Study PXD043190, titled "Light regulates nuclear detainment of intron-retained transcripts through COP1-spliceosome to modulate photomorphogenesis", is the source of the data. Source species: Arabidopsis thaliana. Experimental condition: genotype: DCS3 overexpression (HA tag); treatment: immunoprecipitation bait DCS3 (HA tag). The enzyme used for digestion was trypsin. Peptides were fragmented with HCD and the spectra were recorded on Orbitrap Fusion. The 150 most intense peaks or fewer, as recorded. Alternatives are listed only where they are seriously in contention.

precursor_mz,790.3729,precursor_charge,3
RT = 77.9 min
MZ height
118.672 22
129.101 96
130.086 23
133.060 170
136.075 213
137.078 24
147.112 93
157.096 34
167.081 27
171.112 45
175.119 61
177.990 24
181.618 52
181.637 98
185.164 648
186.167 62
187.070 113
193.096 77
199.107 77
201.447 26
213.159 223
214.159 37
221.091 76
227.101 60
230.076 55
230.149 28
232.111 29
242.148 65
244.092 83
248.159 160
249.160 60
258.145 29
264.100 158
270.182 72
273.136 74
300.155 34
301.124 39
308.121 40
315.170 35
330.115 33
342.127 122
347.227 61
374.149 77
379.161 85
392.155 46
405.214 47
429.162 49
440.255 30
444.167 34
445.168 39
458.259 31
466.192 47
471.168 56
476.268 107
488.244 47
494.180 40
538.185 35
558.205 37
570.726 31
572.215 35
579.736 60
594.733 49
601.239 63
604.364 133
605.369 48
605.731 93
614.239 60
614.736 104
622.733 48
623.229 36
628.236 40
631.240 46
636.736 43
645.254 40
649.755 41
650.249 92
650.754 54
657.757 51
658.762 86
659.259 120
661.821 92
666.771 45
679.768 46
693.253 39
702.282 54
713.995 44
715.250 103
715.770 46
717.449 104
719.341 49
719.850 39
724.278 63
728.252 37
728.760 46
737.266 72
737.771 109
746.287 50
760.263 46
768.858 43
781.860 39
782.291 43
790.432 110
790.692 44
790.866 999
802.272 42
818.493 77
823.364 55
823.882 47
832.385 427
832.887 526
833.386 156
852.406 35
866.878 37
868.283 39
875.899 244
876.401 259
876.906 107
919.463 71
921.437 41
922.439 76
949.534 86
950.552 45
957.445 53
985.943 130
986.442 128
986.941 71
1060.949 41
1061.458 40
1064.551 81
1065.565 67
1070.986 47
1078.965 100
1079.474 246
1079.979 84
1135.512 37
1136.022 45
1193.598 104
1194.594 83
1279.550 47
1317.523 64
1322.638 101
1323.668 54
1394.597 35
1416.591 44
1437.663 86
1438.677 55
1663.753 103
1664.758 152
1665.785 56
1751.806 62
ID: VLGEGYSPEDEEDMTIKEVTK
Conf.: very strong
Modified residues: none; Formula: C101H161N23O40S; Calculated mass: 2368.0992 Da; Precursor mass error: -1.0 ppm; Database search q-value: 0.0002; Neutral mass: 2368.097 Da; Order not fixed by the main ion series: G5-Y6, P8-E9
Assignments:
147.11	y1
248.16	y2
347.23	y3
476.27	y4
604.36	y5
717.45	y6
818.49	y7
949.53	y8
1064.55	y9
1193.60	y10
1322.64	y11
661.82	y11^2
1437.66	y12
719.34	y12^2
1663.75	y14
832.39	y14^2
875.90	y15^2
985.94	y17^2
1078.97	y19^2
1135.51	y20^2
213.16	b2
270.18	b3
129.10	y1-18
130.09	y1-17
230.15	y2-18
458.26	y4-18
823.88	y14-17^2
185.16	a2
244.09	internal GEG
300.16	internal LGE
308.12	internal GYS
342.13	internal PED
429.16	internal SPED
471.17	internal PEDE
136.08	imm. Y
137.08	imm. Y isotope
186.17	a2 isotope
214.16	b2 isotope
249.16	y2 isotope
605.37	y5 isotope
832.89	y14^2 isotope
833.39	y14^2 2nd isotope
876.40	y15^2 isotope
876.91	y15^2 2nd isotope
986.44	y17^2 isotope
986.94	y17^2 2nd isotope
1079.47	y19^2 isotope
1079.98	y19^2 2nd isotope
1136.02	y20^2 isotope
1194.59	y10 isotope
1438.68	y12 isotope
1664.76	y14 isotope